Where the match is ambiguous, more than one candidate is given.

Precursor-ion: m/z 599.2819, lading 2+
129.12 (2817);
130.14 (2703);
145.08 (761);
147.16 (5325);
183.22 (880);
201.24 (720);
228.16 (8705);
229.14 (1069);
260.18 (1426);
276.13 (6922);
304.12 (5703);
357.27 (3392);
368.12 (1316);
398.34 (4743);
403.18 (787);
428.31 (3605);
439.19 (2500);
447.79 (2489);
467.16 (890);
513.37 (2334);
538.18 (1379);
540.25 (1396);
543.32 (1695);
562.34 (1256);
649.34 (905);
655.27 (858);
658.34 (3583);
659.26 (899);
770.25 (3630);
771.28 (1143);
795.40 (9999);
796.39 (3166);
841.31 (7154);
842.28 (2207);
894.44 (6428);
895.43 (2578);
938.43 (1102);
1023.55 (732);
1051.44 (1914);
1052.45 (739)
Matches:
  [Carbamidomethyl]-DMVHDDAPLK [tentative, 45%]
  D[Carbamidomethyl]MVHDDAPLK [tentative, 40%]
  DM[Carbamidomethyl]VHDDAPLK [doubtful, 5%]
Too few site-determining ions to place the modification firmly.
Observed mass: 1196.549 Da
Marked peaks (best match):
mz,ion
129.12,y(1)-H2O
145.08,a(1)
147.16,y(1)
260.18,y(2)
276.13,a(2)
304.12,b(2)
357.27,y(3)
398.34,y(7)^2
403.18,b(3)
428.31,y(4)
447.79,y(8)^2
513.37,y(9)^2
540.25,b(4)
543.32,y(5)
655.27,b(5)
658.34,y(6)
659.26,y(6) iso1
770.25,b(6)
771.28,b(6) iso1
795.40,y(7)
796.39,y(7) iso1
841.31,b(7)
842.28,b(7) iso1
894.44,y(8)
895.43,y(8) iso1
938.43,b(8)
1023.55,a(9)
1051.44,b(9)
1052.45,b(9) iso1

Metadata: The sample comes from Danio rerio. Protein cleavage by trypsin. Instrument and fragmentation method: LTQ Orbitrap, HCD. Fragment masses are of low resolution, good to about 0.5 m/z.